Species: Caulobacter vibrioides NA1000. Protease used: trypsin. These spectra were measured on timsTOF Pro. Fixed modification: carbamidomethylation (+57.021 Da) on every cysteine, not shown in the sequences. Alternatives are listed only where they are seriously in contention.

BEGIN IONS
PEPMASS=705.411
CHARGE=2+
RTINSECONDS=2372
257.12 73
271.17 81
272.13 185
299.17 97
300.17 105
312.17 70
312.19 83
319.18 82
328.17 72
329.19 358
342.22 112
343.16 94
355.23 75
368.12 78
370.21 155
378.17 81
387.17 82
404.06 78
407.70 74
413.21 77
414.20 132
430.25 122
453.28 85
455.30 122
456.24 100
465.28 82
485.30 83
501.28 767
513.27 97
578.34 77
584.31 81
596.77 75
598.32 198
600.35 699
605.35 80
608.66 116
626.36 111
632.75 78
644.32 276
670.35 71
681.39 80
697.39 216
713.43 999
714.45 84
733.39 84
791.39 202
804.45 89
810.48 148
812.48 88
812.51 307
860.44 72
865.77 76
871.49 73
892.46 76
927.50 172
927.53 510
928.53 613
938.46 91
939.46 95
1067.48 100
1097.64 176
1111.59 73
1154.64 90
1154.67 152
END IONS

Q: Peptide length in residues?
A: It contains 15 residues.

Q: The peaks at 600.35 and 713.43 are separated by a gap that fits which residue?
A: The match is leucine or isoleucine (L/I): gap 113.08, residue mass 113.08.

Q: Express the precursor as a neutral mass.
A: 1408.807 Da, found by subtracting 1.00728 from the m/z and multiplying the difference by 2.

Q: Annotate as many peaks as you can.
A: y3 at 329.19 | y4 at 430.25 | y5 at 501.28 | y6 at 600.35 | y7 at 713.43 | y8 at 812.51 | y9 at 927.53 | y11 at 1097.64 | y12 at 1154.64 | b5 at 370.21 | b7 at 598.32 | b8 at 697.39 | b9 at 810.48 | y3-NH3 at 312.17 | y4-NH3 at 413.21 | b6-H2O at 465.28 | internal LAGG at 299.17 | internal GGID at 343.16

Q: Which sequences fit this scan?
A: ALAGGIDVLVATPGR, confident